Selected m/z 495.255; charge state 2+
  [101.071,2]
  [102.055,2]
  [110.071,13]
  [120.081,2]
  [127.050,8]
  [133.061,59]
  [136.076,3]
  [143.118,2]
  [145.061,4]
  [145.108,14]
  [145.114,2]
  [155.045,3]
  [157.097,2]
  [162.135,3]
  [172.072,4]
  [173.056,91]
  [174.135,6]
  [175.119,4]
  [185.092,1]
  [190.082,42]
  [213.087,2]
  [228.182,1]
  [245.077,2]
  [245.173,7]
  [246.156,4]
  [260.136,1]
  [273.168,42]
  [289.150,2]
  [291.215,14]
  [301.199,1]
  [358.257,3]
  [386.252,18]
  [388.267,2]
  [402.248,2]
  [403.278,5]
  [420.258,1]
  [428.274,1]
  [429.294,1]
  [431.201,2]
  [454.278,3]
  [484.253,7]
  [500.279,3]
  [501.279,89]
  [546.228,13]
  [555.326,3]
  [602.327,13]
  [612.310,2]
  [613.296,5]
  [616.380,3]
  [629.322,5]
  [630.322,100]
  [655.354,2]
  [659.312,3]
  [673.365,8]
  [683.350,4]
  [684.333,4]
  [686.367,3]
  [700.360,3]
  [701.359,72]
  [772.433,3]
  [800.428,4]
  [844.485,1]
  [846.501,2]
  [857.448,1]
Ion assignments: 133.061: y1 +N, 190.082: y2 +G, 289.150: y3 +V, 273.168: b1 +[iTRAQ4plex]-Q, 386.252: b2 +L, 501.279: b3 +D, 630.322: b4 +E, 701.359: b5 +A, 800.428: b6 +V, 857.448: b7 +G, 172.072: y2-H2O, 173.056: y2-NH3, 484.253: b3-NH3, 612.310: b4-H2O, 613.296: b4-NH3, 683.350: b5-H2O, 684.333: b5-NH3, 245.173: a1, 358.257: a2, 602.327: a4, 673.365: a5, 772.433: a6, 157.097: int(VG), 245.077: int(DE), 101.071: imm Q, 102.055: imm E, 145.108: whole tag
Candidate: [iTRAQ4plex]-QLDEAVGN [secure, 99%]
Elemental formula: C38[13C]3H68N11[15N]O16
Calculated mass: 988.4947 Da
Intensity explained: 82%
Order not shown by the fragments: none

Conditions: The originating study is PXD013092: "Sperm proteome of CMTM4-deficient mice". The origin of the sample is Mus musculus. Experimental condition: material: sperm; itraq mix: Cmtm4 knockout and wild type. The proteins underwent trypsin digestion. Which instrument? Q Exactive.